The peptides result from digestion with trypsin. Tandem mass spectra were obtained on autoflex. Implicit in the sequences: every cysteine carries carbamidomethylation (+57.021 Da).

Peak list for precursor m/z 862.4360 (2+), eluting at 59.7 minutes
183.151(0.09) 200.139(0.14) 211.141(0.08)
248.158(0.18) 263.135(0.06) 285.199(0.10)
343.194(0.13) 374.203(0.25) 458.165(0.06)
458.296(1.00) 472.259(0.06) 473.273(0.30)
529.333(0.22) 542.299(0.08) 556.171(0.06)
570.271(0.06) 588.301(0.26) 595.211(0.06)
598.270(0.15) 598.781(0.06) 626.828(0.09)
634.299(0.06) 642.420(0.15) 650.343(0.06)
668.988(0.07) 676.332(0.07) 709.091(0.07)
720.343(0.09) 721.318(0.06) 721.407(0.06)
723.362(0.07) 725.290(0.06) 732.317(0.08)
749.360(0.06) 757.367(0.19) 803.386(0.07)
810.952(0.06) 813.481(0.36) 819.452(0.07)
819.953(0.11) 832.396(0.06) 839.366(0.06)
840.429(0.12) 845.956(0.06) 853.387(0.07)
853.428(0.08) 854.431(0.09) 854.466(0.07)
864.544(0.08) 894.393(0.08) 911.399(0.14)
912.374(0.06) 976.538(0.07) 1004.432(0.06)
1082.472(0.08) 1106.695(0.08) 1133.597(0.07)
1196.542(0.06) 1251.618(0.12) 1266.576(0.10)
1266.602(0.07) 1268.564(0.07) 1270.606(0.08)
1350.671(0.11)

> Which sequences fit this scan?
PIYVDCYGNLAPLTK - 99%

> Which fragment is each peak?
248.158: y(2) | 458.296: y(4) | 529.333: y(5) | 642.420: y(6) | 813.481: y(8) | 976.538: y(9) | 1251.618: y(11) | 1350.671: y(12) | 757.367: y(13)^2 | 211.141: b(2) | 374.203: b(3) | 473.273: b(4) | 588.301: b(5) | 911.399: b(7) | 1082.472: b(9) | 1266.576: b(11) | 183.151: a(2) | 853.428: parent-18^2

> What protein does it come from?
Ankyrin-3 (ANK3, Q12955), residues 1364 to 1378.

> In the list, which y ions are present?
y2, y4, y5, y6, y8, y9, y11, y12 and y13.

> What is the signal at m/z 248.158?
The signal at m/z 248.158 corresponds to y(2), namely the last 2 residues (TK), charge 1+.